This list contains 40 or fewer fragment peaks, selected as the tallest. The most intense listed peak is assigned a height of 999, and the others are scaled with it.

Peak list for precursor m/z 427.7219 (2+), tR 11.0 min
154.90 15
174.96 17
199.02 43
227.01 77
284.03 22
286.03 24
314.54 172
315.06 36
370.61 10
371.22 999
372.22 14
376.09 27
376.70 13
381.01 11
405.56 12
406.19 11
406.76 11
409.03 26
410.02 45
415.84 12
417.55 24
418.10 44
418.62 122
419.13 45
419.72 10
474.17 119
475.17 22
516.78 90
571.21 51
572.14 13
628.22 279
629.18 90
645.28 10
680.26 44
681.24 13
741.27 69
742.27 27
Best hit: PEGLEGPR
Estimated confidence: unlikely
Could also be: EPGPTTPR (unlikely)
Fragment assignments under the best match: y5 (571.21), y5++ (286.03), y6 (628.22), y6++ (314.54), b2 (227.01), b3 (284.03), b7 (680.26), a2 (199.02), precursor-H2O++ (418.62), y5 13C (572.14), y6 13C (629.18), b7 13C (681.24)

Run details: The study asks which serum proteins travel with IgA1 in circulating immune complexes in IgA nephropathy. Serum IgA1 from patients and healthy controls was purified and separated by size exclusion chromatography into three molecular forms: immune complexes, polymeric IgA1 and monomeric IgA1. Each form was proteolytically digested and its proteome profiled by LC-MS. The proteins underwent trypsin digestion. Instrument used: LTQ Orbitrap Velos. The fragment scans are low resolution (about ±0.5 m/z).